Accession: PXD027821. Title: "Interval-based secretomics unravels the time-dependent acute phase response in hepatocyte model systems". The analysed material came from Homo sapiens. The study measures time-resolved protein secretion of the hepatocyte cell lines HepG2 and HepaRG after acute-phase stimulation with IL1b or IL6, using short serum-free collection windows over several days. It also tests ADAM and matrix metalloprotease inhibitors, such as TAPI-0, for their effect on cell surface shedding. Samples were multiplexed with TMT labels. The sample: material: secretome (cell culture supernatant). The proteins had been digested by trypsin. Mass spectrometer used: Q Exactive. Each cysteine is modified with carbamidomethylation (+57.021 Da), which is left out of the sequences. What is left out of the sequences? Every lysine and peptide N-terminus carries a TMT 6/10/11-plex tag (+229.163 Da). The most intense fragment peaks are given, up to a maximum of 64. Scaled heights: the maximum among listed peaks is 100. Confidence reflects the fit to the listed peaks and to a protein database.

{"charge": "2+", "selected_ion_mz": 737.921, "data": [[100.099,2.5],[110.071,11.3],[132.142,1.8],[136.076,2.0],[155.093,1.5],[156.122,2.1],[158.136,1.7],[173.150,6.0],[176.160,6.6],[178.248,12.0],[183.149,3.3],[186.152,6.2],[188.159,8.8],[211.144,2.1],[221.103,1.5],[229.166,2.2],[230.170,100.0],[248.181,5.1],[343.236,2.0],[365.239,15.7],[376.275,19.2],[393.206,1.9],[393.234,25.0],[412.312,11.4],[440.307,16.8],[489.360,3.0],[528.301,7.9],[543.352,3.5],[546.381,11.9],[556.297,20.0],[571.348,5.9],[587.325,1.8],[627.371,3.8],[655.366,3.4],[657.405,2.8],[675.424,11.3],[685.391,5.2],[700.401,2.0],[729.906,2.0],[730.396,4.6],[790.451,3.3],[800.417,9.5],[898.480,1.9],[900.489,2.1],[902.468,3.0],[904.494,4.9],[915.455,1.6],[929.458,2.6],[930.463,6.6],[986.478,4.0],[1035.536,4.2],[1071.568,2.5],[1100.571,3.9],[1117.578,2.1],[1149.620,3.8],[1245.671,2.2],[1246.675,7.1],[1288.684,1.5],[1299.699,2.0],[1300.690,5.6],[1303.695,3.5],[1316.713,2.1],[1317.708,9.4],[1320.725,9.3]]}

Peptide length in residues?
9 residues long.

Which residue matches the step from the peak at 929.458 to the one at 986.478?
Delta = 57.020; match: glycine (G) (residue mass 57.021).

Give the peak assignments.
376.275 is y1, 489.360 is y2, 546.381 is y3, 675.424 is y4, 790.451 is y5, 904.494 is y6, 1035.536 is y7, 440.307 is b2, 571.348 is b3, 685.391 is b4, 800.417 is b5, 929.458 is b6, 986.478 is b7, 412.312 is a2, 543.352 is a3, 230.170 is whole tag

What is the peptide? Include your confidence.
PLMNDEGLK [0.99]

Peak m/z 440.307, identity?
The identity of the m/z 440.307 peak is b2: the first 2 residues (PL), charge 1+.

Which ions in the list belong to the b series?
b2, b3, b4, b5, b6 and b7.

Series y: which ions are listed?
y1, y2, y3, y4, y5, y6 and y7.